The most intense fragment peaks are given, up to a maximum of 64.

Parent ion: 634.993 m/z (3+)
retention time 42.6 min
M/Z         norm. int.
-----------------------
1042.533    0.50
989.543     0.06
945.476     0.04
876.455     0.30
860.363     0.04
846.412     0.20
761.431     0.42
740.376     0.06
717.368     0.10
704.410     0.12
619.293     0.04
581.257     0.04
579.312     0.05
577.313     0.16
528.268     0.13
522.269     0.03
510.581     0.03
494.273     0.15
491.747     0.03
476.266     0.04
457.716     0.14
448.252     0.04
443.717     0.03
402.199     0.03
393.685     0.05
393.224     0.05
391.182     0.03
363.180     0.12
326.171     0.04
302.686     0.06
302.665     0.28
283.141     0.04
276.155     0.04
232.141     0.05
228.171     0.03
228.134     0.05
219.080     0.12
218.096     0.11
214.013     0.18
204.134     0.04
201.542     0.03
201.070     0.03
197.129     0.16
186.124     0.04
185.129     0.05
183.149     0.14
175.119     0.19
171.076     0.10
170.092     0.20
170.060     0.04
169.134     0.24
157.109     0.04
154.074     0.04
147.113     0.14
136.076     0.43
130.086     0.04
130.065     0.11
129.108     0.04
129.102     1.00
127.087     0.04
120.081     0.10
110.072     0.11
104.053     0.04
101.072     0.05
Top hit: RFSHSGNQLDGPITAFR
Est. probability: 99%
Other possibilities: nothing close
Theoretical neutral mass: 1901.9496 Da; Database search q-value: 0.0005; Precursor neutral mass: 1901.957 Da; Order taken from the database: R1-H4, S5-N7, P12-I13, A15-F16
Matched peaks: immonium Q 101.07; immonium H 110.07; immonium F 120.08; y1-H2O 157.11; y1 175.12; y3 393.22; b7²⁺ 393.69; b8²⁺ 457.72; y4-H2O 476.27; y4 494.27; b4 528.27; y6 704.41; y7 761.43; y8 876.46; y9 989.54

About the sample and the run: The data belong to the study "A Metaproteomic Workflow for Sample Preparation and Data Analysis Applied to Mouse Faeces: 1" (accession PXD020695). Proteolysis was carried out with trypsin. MS instrument: Q Exactive HF | fragmentation: HCD.